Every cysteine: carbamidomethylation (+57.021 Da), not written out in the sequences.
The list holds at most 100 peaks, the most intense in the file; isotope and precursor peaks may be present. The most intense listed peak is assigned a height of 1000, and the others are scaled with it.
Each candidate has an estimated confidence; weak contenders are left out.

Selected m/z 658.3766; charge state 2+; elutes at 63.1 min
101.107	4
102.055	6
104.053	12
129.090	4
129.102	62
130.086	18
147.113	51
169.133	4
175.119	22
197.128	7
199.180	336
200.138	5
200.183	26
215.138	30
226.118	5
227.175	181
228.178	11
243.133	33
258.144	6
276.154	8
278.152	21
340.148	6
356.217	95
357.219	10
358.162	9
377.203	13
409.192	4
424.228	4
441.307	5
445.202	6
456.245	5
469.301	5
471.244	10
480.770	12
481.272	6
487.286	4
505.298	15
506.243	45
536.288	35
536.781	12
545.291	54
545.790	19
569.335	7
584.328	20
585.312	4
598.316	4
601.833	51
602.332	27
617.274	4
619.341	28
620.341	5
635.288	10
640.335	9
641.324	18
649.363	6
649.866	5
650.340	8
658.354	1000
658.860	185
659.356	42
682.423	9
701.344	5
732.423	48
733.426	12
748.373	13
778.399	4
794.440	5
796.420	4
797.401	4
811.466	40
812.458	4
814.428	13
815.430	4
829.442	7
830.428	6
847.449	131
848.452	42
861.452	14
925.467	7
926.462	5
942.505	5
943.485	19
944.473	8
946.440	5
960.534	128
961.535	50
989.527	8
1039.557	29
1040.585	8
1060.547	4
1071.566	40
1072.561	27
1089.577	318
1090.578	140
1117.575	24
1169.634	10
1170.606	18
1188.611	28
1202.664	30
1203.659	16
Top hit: IIEIDLNKTEK (high)
Chemical formula: C58H102N14O20 | Calculated mass: 1314.7395 Da | Intensity explained: 56% | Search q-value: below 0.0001 | Neutral mass: 1314.739 Da | Stretches of unproven order: none
Peak annotations: 199.180 is a2, 1089.577 is y9, 227.175 is b2, 1090.578 is y9 iso1, 847.449 is y7, 960.534 is y8, 356.217 is b3, 129.102 is y1-H2O, 545.291 is y9++, 147.113 is y1, 601.833 is y10++, 961.535 is y8 iso1, 732.423 is y6, 848.452 is y7 iso1, 1071.566 is y9-H2O, 536.288 is y9-H2O++, 243.133 is int IE, 215.138 is int IE-CO, 1202.664 is y10, 619.341 is y5, 1072.561 is y9-H2O iso1, 602.332 is y10++ iso1, 200.183 is a2 iso1, 584.328 is b5, 545.790 is y9++ iso1, 130.086 is y1-NH3, 1203.659 is y10 iso1, 505.298 is y4, 377.203 is y3, 536.781 is y9-NH3++, 733.426 is y6 iso1, 480.770 is y8++, 228.178 is b2 iso1, 357.219 is b3 iso1, 471.244 is int IEID, 1169.634 is b10, 358.162 is int EID, 276.154 is y2, 829.442 is y7-H2O, 102.055 is immonium E, 258.144 is y2-H2O, 481.272 is y8++ iso1, 340.148 is int EID-H2O, 830.428 is y7-NH3, 469.301 is b4, 456.245 is int IDLN, 441.307 is a4, 620.341 is y5 iso1, 487.286 is y4-H2O, 424.228 is y7++, 101.107 is immonium K
Likely interfering peptide: KAGAQLLEPMMK/2 at m/z 658.86, with 200.138 is b2, 278.152 is y2, 409.192 is y3, 506.243 is y4, 569.335 is b6, 635.288 is y5, 682.423 is b7, 748.373 is y6, 811.466 is b8, 861.452 is y7, 1039.557 is b10, 1060.547 is y9, 1117.575 is y10, 1188.611 is y11

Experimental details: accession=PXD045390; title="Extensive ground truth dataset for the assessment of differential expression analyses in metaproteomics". Protease: trypsin. How were the spectra acquired? On Orbitrap Exploris 480, using HCD.